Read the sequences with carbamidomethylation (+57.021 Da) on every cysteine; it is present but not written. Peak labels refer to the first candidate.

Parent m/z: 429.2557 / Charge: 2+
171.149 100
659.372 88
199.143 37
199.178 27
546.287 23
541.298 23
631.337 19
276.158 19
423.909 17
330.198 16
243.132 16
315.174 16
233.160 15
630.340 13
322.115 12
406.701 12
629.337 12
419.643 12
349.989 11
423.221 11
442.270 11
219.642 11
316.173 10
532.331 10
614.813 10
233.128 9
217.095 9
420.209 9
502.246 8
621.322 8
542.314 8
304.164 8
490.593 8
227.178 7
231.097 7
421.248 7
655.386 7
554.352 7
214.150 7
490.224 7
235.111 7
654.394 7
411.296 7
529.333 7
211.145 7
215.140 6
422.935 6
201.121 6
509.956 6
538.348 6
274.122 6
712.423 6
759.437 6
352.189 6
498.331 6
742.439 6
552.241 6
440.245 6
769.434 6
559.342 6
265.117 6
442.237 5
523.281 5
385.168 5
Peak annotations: y2 304.16; y4 546.29; y5 659.37; b2 199.14; b5 554.35; a2 171.15
Candidate sequences:
  VVLELER | 80%

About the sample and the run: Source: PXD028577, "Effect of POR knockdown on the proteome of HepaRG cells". The sample is from Homo sapiens. Conditions of this sample: strain: HepaRG; material: differentiated HepaRG cells; genotype: vector control. Protein digestion was performed with trypsin. Analysis was carried out on 6550 iFunnel Q-TOF LC/MS.